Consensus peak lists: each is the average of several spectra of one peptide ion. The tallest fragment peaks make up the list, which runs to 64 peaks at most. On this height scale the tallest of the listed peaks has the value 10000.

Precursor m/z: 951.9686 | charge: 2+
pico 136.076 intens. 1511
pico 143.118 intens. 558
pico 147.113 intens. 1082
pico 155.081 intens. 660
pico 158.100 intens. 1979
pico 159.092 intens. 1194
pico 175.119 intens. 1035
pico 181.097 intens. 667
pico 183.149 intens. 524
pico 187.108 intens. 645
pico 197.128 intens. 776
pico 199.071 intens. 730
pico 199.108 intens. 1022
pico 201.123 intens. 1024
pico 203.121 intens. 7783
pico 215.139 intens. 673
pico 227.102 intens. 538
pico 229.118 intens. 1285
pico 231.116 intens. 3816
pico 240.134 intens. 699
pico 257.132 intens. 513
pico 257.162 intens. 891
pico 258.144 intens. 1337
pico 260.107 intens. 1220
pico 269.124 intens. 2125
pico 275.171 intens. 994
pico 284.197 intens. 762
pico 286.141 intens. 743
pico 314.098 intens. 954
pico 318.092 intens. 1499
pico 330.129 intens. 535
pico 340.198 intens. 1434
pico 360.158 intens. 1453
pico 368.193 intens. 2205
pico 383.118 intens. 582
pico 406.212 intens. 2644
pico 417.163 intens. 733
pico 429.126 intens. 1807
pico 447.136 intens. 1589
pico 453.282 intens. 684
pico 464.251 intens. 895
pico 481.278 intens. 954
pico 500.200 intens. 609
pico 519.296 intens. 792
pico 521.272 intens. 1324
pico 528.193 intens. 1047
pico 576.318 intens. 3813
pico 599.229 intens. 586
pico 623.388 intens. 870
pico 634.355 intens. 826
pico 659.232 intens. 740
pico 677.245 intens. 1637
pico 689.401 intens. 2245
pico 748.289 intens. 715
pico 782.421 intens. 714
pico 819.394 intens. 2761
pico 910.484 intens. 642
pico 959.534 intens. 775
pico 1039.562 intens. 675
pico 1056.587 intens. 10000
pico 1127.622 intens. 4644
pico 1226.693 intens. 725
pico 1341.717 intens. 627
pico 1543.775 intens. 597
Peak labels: y1 = 147.113 | y2 = 275.171 | y3 = 406.212 | y4 = 519.296 | y5 = 576.318 | y6 = 689.401 | y9 = 959.534 | y10 = 1056.587 | y11 = 1127.622 | y12 = 1226.693 | y13 = 1341.717 | y15 = 1543.775 | b2 = 231.116 | b3 = 360.158 | b6 = 677.245 | y2-H2O = 257.162 | y2-NH3 = 258.144 | y10-NH3 = 1039.562 | b6-H2O = 659.232 | a2 = 203.121 | int PG = 155.081 | int VE-CO = 201.123 | int VE = 229.118 | int MQ = 260.107 | int PGN = 269.124 | int LGI = 284.197 | int DVA = 286.141 | int SDD = 318.092 | int DDV = 330.129 | int PGNV = 368.193 | int SDDV = 417.163 | int ESDD = 447.136 | int PGNVL = 481.278
First choice: MVESDDVAPGNVLGIMQK (99%)
Elemental formula: C80H135N21O28S2; Intensity explained: 68%; Backbone bonds with an ion: 13 of 17; Protein match: Protein GrpE (grpE, P09372); Position in protein: 159-176; Taxon: Escherichia coli; Order not fixed by the main ion series: M1-V2, S4-D5, G10-V12

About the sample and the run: The analysed material came from Escherichia coli. Fragmentation type: HCD.